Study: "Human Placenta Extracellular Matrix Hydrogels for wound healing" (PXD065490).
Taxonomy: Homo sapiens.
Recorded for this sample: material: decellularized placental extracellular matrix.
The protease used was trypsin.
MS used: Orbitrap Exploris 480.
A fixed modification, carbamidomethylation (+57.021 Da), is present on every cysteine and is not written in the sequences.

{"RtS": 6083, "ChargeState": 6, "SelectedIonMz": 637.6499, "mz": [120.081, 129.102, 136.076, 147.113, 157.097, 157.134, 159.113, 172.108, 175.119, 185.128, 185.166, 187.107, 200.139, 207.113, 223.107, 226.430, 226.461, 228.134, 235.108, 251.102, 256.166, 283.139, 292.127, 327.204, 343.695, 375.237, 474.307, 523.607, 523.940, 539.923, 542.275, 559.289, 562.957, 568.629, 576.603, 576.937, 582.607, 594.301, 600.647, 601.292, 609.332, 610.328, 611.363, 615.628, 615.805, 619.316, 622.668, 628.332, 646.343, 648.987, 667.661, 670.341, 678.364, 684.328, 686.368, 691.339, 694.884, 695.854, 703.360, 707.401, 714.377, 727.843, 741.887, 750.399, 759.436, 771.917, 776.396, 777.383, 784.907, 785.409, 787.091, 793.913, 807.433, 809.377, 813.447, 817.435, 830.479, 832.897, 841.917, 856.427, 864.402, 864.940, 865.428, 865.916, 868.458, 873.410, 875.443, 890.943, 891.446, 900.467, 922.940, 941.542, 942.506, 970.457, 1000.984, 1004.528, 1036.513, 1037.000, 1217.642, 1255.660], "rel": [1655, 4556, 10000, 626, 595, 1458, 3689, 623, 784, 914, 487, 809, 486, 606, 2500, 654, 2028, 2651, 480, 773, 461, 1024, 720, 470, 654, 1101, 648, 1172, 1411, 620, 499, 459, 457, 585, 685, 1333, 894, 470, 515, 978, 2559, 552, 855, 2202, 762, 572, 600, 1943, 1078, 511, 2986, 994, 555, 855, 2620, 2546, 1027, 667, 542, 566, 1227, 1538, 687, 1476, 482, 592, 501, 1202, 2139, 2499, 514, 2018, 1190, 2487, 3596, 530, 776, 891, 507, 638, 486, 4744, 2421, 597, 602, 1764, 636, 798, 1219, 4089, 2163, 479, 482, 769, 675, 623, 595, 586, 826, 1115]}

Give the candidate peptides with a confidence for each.
1. LSRDELVKFEPGQSYAGVVQYSHSQM(+15.99)QEHVSLR: 0.99

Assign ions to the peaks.
Imm-F (120.081), internal-GV-CO (129.102), Imm-Y (136.076), internal-GV (157.097), internal-VS-CO (159.113), y1 (175.119), internal-VS (187.107), internal-VQ-CO (200.139), internal-YA-CO (207.113), internal-SY-CO (223.107), internal-VQ (228.134), internal-YA (235.108), internal-SY (251.102), internal-GVV (256.166), internal-PGQ (283.139), internal-QY (292.127), internal-VVQ (327.204), y3 (375.237), y4 (474.307), y13³⁺ (539.923), y14³⁺ (582.607), b5 (601.292), b10²⁺ (609.332), y5 (611.363), y15³⁺ (615.628), y10²⁺ (615.805), y17³⁺ (667.661), y11²⁺ (684.328), b12²⁺ (686.368), y18³⁺ (691.339), b6 (714.377), y12²⁺ (727.843), b13-NH3²⁺ (741.887), b13²⁺ (750.399), y13-CH4SO²⁺ (777.383), b14-H2O²⁺ (784.907), b14-NH3²⁺ (785.409), b14²⁺ (793.913), y13²⁺ (809.377), b7 (813.447), y14-H2O²⁺ (864.402), y7 (868.458), y14²⁺ (873.410), b15²⁺ (875.443), y15-CH4SO²⁺ (890.943), y15-CH4SO²⁺ isotope (891.446), y15²⁺ (922.940), b8 (941.542), y17²⁺ (1000.984), y18²⁺ (1036.513), b10 (1217.642)

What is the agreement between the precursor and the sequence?
-2.1 ppm, based on a calculated m/z of 637.6513.

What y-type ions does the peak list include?
y1, y3, y4, y5, y7, y10, y11, y12, y13, y14, y15, y17 and y18.

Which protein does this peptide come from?
Collagen alpha-1(VI) chain (COL6A1, P12109), residues 645 to 677.

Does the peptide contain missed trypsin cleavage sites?
The number of missed sites is 2: after R3 and K8.